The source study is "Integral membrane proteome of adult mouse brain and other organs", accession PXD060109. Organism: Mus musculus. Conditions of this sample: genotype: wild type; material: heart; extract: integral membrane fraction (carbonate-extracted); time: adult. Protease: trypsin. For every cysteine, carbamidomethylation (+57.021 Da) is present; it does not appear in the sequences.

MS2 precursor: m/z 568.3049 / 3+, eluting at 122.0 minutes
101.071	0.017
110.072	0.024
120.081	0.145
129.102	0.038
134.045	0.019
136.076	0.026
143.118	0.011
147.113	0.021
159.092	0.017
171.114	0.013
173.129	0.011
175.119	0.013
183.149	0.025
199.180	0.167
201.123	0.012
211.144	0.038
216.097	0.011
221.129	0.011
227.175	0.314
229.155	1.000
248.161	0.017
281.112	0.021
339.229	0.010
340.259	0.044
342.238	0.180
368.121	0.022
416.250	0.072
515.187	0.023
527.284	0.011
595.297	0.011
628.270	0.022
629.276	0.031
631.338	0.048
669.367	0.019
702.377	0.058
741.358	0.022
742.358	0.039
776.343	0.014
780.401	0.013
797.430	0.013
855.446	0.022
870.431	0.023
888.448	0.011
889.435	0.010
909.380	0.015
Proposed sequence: [+27.9949]-TPIGSFLGSLASQPATK, 0.25 / TPIGSFLGS[+27.9949]LASQPATK, 0.05 / TPIGS[+27.9949]FLGSLASQPATK, 0.05
Observed mass: 1701.893 Da
Labelled peaks (best match):
y1 +K 147.113
y2 +T 248.161
y4 +PA 416.250
y6 +SQ 631.338
y7 +A 702.377
b9 888.448
y1-H2O 129.102
y5-NH3 527.284
b9-H2O 870.431
imm Q 101.071
imm F 120.081